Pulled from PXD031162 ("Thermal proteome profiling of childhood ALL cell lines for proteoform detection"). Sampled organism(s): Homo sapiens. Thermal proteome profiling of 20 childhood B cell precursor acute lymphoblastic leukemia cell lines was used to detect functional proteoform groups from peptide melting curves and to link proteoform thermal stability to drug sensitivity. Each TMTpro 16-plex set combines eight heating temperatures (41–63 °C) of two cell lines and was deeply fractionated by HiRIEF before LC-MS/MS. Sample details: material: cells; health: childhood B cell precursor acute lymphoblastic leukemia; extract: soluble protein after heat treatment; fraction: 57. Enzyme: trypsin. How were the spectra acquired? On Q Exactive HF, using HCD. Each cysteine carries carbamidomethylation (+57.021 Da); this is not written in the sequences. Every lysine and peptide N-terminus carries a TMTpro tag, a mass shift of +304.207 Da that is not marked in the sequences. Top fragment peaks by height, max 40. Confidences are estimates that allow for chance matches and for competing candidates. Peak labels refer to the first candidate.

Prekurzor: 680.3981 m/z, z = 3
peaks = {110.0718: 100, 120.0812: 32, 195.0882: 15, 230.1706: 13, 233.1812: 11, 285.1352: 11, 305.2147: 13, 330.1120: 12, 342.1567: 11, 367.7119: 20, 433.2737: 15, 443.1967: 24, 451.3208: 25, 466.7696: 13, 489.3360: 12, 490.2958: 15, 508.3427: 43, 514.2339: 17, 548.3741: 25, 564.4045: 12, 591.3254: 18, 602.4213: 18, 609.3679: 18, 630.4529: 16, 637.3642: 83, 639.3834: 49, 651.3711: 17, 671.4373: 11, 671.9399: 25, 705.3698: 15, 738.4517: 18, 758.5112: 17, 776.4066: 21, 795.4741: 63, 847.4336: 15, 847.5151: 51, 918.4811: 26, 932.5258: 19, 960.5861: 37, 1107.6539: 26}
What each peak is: 110.07 [imm. H] | 120.08 [imm. F] | 195.09 [HG internal] | 285.14 [FH internal] | 305.21 [intact tag] | 342.16 [FHG internal] | 433.27 [b1] | 451.32 [y1] | 466.77 [y6 2+] | 490.30 [b2] | 508.34 [y2] | 609.37 [a3] | 637.36 [b3] | 639.38 [y3] | 651.37 [b9 2+] | 738.45 [y4] | 795.47 [y5] | 932.53 [y6] | 960.59 [b6] | 1107.65 [b7]
Possible identities:
1. QGFPIIFHGVMGK: 99%
Modified residues: only the fixed ones
Calculated monoisotopic mass: 2038.1683 Da
Precursor error: +2.0 ppm
Cleavages seen: 10 of 12
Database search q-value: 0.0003
Protein match: Helicase MOV-10 (MOV10, Q9HCE1)
Protein positions: 772-784